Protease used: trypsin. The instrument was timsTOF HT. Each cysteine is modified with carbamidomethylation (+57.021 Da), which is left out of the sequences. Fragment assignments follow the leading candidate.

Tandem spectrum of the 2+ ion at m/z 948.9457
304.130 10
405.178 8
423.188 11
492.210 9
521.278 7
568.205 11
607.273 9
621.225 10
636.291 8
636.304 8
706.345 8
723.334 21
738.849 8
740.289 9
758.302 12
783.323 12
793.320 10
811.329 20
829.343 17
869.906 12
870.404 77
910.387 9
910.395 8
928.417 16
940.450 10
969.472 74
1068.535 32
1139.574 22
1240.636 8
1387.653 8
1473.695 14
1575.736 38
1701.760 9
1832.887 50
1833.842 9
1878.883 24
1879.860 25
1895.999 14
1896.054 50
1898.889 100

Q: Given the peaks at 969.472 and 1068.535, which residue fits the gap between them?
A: Measured gap 99.063 versus residue mass 99.068: a match to valine (V).

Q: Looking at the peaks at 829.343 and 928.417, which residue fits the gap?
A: Observed 99.074, residue mass 99.068, matched to valine (V).

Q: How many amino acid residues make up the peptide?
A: Length: 17 residues.

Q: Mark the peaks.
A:
  521.278 y4
  636.304 y5 +D
  723.334 y6 +S
  870.404 y7 +F
  969.472 y8 +V
  1068.535 y9 +V
  1139.574 y10 +A
  1240.636 y11 +T
  1387.653 y12 +M[+15.9949]
  1575.736 y14 +TS
  869.906 y15 2+ +Y
  423.188 b4
  758.302 b7 +SM[+15.9949]T
  829.343 b8 +A
  928.417 b9 +V
  304.130 b3-H2O
  405.178 b4-H2O
  492.210 b5-H2O
  740.289 b7-H2O
  811.329 b8-H2O
  910.395 b9-H2O

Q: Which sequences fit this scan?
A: ASYTSM[+15.9949]TAVVFSDDMKK 99%

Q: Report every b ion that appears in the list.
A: b4, b7, b8 and b9.

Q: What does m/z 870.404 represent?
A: The ion observed at m/z 870.404 is y7. It represents the last 7 residues (FSDDMKK), charge 1+.